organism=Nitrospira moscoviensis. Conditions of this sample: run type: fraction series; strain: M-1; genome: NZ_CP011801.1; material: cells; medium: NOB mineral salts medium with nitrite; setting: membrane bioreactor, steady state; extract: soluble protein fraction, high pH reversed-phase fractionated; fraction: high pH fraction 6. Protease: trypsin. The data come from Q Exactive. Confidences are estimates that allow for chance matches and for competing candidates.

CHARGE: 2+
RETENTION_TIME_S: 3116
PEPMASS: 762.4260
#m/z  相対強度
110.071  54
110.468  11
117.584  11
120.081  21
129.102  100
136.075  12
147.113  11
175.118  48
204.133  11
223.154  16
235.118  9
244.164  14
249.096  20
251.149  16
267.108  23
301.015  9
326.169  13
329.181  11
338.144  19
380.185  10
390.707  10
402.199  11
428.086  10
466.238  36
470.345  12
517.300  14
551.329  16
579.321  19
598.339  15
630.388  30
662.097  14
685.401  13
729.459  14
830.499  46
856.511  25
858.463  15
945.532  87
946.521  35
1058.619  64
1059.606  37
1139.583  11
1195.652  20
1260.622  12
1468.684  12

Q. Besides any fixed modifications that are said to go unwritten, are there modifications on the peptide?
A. Nope.

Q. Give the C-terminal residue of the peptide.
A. R, arginine.

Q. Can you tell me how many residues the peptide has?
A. The peptide is 14 residues long.

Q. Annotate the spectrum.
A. 110.071 H immonium; 175.118 y1; 223.154 internal HL-CO; 249.096 internal EH-H2O; 251.149 internal HL; 267.108 internal EH; 329.181 b3; 338.144 internal AEH; 466.238 b4; 517.300 y5; 551.329 a5; 579.321 b5; 598.339 y11^2+; 630.388 y6; 729.459 y7; 830.499 y8; 945.532 y9; 1058.619 y10; 1195.652 y11

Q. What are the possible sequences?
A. KAEHLDTVLSALAR (prob. 99%)

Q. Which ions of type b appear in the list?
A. b3, b4 and b5.